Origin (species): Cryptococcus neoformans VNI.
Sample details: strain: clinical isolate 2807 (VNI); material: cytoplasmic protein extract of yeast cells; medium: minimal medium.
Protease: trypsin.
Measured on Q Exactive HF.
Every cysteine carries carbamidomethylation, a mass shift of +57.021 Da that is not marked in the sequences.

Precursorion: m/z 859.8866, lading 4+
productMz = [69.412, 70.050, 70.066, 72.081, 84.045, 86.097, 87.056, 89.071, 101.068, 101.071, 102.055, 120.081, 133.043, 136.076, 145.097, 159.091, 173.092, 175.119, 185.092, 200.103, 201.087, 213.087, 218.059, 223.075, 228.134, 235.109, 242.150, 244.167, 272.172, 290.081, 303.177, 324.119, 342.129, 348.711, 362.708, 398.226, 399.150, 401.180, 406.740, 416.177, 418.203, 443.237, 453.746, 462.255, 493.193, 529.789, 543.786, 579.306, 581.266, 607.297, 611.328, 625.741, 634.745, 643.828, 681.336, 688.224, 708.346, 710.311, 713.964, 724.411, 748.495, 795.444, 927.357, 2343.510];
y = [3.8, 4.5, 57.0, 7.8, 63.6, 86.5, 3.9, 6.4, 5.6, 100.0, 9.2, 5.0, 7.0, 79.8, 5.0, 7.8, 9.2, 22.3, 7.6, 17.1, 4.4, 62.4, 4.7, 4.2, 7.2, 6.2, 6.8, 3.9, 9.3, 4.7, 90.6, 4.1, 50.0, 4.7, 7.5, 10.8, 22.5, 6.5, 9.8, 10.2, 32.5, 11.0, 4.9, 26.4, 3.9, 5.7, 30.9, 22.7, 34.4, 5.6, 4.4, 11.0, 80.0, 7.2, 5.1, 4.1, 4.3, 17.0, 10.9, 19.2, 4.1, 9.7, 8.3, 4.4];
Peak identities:
* 175.119 = y1
* 303.177 = y2
* 418.203 = y3
* 581.266 = y4
* 710.311 = y5
* 927.357 = y7
* 634.745 = y10^2+
* 173.092 = b2
* 443.237 = b4
* 611.328 = b6
* 724.411 = b7
* 362.708 = b7^2+
* 795.444 = b8
* 398.226 = b8^2+
* 462.255 = b9^2+
* 543.786 = b10^2+
* 579.306 = b11^2+
* 643.828 = b12^2+
* 708.346 = b13^2+
* 401.180 = y3-NH3
* 625.741 = y10-H2O^2+
* 453.746 = b9-NH3^2+
* 145.097 = a2
* 185.092 = internal PD-CO
* 200.103 = internal AQ
* 201.087 = internal AE
* 213.087 = internal PD
* 218.059 = internal GC
* 228.134 = internal NL
* 235.109 = internal YA
* 242.150 = internal LQ
* 290.081 = internal CE
* 324.119 = internal PDE-H2O
* 342.129 = internal PDE
* 399.150 = internal PDEG
* 493.193 = internal YAEE
* 688.224 = internal PDEGCE
* 70.066 = imm. P
* 84.045 = imm. E-H2O
* 86.097 = imm. L/I
* 87.056 = imm. N
* 101.071 = imm. Q
* 102.055 = imm. E
* 120.081 = imm. F
* 133.043 = imm. C(cam)
* 136.076 = imm. Y
Match: ATNRPAIAQYAEEFNHNLQPDEGCEYDQR - 99%
From protein: Aconitate hydratase, mitochondrial (CNAG_01137, J9VL89); Neutral mass: 3435.517 Da